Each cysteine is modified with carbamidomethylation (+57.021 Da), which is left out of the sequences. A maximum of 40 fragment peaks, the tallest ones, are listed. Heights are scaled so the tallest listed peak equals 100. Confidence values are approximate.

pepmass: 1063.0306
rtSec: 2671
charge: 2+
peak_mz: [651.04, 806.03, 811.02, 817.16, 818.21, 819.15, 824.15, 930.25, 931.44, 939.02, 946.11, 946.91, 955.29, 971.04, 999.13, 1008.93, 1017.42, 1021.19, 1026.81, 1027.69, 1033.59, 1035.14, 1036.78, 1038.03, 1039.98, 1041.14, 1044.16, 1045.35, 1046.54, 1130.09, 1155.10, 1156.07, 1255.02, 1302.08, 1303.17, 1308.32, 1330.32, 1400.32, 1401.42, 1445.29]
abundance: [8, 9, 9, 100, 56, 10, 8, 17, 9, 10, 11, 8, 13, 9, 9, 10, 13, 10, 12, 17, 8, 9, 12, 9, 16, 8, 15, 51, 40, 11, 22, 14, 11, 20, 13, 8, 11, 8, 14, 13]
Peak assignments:
817.16,y7+
930.25,y8+ +L
1330.32,y12+
1401.42,y13+ +A
1308.32,b13+
818.21,y7+ isotope
931.44,y8+ isotope
Interpretation: AYESATTAAEAELPPTHPIR (prob. 90%)
Mods: none | Formula: C93H145N25O32 | Theoretical neutral mass: 2124.0487 Da | Intensity explained: 32% | Backbone bonds with an ion: 4 of 19 | Neutral mass: 2124.047 Da

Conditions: Cleavage enzyme: trypsin. Fragmentation type: CID. MS2 resolution: low (0.5 m/z tolerance).